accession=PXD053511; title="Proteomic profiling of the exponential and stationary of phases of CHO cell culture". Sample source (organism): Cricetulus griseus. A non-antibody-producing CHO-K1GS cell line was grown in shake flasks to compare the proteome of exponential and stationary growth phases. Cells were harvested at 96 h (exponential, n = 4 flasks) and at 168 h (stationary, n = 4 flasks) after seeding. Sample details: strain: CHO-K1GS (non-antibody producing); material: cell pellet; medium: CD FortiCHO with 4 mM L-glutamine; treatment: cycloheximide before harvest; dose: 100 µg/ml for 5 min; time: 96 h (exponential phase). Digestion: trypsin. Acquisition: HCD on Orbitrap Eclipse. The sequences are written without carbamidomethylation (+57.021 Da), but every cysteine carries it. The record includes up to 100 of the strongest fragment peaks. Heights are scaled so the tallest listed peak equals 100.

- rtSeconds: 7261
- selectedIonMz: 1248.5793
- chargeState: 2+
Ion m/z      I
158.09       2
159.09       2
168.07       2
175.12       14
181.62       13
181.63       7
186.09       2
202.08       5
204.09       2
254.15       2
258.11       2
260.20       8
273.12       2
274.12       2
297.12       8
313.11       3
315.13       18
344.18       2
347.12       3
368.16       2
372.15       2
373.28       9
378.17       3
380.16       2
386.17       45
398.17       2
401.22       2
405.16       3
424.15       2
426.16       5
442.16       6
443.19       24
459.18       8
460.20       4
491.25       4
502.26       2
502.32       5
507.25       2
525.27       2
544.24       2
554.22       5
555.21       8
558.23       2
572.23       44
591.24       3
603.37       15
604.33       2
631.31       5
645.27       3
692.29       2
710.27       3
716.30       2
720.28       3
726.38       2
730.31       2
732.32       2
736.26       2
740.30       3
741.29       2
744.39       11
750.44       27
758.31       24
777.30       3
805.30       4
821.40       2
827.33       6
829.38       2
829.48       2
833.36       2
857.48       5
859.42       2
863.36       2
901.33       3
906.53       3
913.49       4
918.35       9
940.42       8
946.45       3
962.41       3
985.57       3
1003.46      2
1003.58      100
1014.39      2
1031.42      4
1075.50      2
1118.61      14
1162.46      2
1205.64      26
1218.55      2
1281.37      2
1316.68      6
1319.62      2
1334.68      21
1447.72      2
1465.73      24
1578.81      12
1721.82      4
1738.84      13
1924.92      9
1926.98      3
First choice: (+42.01)-ASNAGEWCLMESDPGVFTELIK
Probability correct: 99%
Elemental formula: C109H166N26O37S2
Mass error: +3.7 ppm
Explained intensity: 78%
Backbone bonds with an ion: 17 of 21
Organism: Cricetulus griseus
Order not fixed by the main ion series: A1-N3, G15-V16, I21-K22
Labelled peaks: internal-NA-CO 158.09; immonium W 159.09; internal-NA 186.09; internal-SN 202.08; internal-PGV 254.15; internal-AGE 258.11; y2 260.20; internal-SNA 273.12; internal-CL 274.12; b3-H2O 297.12; b3 315.13; internal-TEL 344.18; internal-WC 347.12; b4-H2O 368.16; internal-NAGE 372.15; y3 373.28; internal-FTE 378.17; b4 386.17; internal-PGVF 401.22; internal-CLM 405.16; b5-NH3 426.16; b5 443.19; internal-WCL 460.20; internal-FTEL 491.25; internal-PGVFT 502.26; y4 502.32; a6 544.24; b6-H2O 554.22; b6-NH3 555.21; b6 572.23; internal-WCLM 591.24; y5 603.37; internal-PGVFTE 631.31; a7 730.31; b7-H2O 740.30; b7-NH3 741.29; y6 750.44; b7 758.31; y8 906.53; b8 918.35; y9-H2O 985.57; y9 1003.58; b9-NH3 1014.39; b9 1031.42; y10 1118.61; b10 1162.46; y11 1205.64; y12-H2O 1316.68; y12 1334.68; y13-H2O 1447.72; y13 1465.73; y14 1578.81; y15-NH3 1721.82; y15 1738.84; y16 1924.92